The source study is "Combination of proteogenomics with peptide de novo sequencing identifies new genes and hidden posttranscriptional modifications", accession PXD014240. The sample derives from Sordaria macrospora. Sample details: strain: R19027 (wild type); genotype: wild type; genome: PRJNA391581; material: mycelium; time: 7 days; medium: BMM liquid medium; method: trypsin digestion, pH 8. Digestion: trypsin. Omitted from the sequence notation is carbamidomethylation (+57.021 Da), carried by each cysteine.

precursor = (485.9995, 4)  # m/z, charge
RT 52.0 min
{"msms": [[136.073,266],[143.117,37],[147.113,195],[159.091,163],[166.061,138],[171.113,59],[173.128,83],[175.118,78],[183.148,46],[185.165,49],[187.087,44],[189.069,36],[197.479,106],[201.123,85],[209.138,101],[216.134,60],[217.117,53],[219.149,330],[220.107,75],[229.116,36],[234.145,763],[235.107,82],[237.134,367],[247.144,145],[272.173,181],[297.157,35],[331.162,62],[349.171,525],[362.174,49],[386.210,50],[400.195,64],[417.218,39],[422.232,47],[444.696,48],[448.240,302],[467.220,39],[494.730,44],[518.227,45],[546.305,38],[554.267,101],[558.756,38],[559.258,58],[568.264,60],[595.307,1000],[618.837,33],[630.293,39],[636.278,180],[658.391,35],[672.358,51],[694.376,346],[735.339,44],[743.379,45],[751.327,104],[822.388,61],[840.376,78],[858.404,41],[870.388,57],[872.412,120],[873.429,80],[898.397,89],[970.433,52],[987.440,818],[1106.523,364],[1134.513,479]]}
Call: VHYKGTGEDFLVFVDSK (very strong)
Modified residues: none
Backbone bonds with an ion: 12 of 16
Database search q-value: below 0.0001
From protein: Ribosome maturation protein SDO1/SBDS N-terminal domain-containing protein (SMACR_04847, A5AC82)
Residues: 10-26
Neutral mass: 1939.969 Da
Residues whose order the peaks leave open: V1-H2, K4-G7
Ions assigned:
y1 147.113
y2 234.145
y3 349.171
y4 448.240
y5 595.307
y6 694.376
b2 237.134
b3 400.195
b7 743.379
b8 872.412
b9 987.440
b10 1134.513
y2-H2O 216.134
y2-NH3 217.117
y3-H2O 331.162
b9-NH3 970.433
b10-H2O²⁺ 558.756
b10-NH3²⁺ 559.258
a2 209.138
a10 1106.523
int. VF-CO 219.149
int. VF 247.144
imm. Y 136.073